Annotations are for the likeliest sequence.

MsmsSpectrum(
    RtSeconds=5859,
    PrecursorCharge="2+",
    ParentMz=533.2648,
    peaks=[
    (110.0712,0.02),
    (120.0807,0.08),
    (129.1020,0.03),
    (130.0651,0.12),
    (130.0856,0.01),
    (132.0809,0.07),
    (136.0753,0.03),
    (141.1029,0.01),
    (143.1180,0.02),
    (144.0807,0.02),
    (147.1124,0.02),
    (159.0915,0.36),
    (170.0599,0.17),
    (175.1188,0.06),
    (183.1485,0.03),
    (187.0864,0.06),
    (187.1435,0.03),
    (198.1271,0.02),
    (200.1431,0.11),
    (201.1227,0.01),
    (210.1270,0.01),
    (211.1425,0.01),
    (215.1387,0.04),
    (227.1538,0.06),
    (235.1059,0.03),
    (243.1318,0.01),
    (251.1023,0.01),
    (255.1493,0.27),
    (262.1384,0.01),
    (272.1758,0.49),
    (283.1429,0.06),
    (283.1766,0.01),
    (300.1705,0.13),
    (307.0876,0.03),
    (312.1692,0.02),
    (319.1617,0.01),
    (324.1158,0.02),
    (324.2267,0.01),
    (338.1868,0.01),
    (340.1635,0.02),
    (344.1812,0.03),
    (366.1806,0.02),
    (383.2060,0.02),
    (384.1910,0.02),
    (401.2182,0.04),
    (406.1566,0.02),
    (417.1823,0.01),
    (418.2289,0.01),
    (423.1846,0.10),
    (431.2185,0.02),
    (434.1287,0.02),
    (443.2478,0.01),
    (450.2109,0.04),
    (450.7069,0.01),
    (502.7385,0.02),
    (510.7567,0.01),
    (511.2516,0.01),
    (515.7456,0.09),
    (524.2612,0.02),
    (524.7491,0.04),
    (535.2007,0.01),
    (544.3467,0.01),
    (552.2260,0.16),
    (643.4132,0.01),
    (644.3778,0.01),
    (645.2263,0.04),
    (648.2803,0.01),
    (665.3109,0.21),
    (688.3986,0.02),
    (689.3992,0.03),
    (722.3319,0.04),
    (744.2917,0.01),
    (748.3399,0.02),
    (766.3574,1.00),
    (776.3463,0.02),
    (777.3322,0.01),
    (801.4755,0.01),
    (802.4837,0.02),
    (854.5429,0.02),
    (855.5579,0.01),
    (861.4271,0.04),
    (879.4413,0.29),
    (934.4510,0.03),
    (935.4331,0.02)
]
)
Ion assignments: y1 +R at 175.1188, y2 +C[+45.9877] at 324.1158, y3 +V at 423.1846, y4 +E at 552.2260, y5 +L at 665.3109, y6 +T at 766.3574, y7 +L at 879.4413, b2 +WL at 300.1705, b3 +T at 401.2182, y2-NH3 at 307.0876, y3-NH3 at 406.1566, y4-NH3 at 535.2007, y5-NH3 at 648.2803, y7-H2O at 861.4271, y7-H2O++ at 431.2185, b3-H2O at 383.2060, a2 at 272.1758, precursor-H2O++ at 524.2612, precursor-NH3++ at 524.7491, int LT-CO at 187.1435, int LT at 215.1387, int LE at 243.1318, int TLE at 344.1812, int TLEV at 443.2478, immonium W at 159.0915
Proposed sequence: WLTLEVC[+45.9877]R
Confidence: 99%
Competing matches: none
Modified residues: methylthio (MMTS) blocking on C7; Calculated mass: 1064.5147 Da; Precursor error: +0.3 ppm; Intensity explained: 62%; Cleavages seen: 7 of 7; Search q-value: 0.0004; Neutral mass: 1064.515 Da; Stretches of unproven order: none

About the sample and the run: Organism of origin: Rattus norvegicus. Enzyme: trypsin. Acquired on Orbitrap Exploris 480 with HCD.